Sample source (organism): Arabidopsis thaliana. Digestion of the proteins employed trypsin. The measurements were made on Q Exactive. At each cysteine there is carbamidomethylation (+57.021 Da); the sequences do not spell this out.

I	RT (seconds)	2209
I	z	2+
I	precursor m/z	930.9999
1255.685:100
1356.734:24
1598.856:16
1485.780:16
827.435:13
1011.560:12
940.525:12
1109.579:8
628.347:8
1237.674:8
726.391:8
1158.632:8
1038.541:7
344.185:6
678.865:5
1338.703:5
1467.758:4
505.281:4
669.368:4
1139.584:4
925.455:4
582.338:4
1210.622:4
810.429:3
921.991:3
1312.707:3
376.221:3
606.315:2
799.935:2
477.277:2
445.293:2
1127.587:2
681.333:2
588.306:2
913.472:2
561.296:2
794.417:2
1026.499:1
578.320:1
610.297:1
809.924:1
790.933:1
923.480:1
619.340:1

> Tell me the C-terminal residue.
Residue: lysine (K).

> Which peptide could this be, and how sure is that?
YVLETPFALTGSHNLAK
Confidence: almost certain, 99%
Competing matches: nothing close

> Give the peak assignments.
int(LET) 344.19 | b3 376.22 | a5 578.32 | y5 582.34 | b5-H2O 588.31 | b5 606.32 | y12-H2O++ 619.34 | y12++ 628.35 | y6 669.37 | y13++ 678.87 | y7 726.39 | y15-H2O++ 790.93 | y15++ 799.94 | y8 827.44 | prec-H2O++ 921.99 | y9 940.53 | y10 1011.56 | y11 1158.63 | y12-H2O 1237.67 | y12 1255.69 | y13-H2O 1338.70 | y13 1356.73 | y14-H2O 1467.76 | y14 1485.78 | y15 1598.86

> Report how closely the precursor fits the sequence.
That is an error of +3.8 ppm, since the calculated m/z is 930.9964.

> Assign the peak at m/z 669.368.
The ion observed at m/z 669.368 is y6. It represents the last 6 residues (SHNLAK), charge 1+.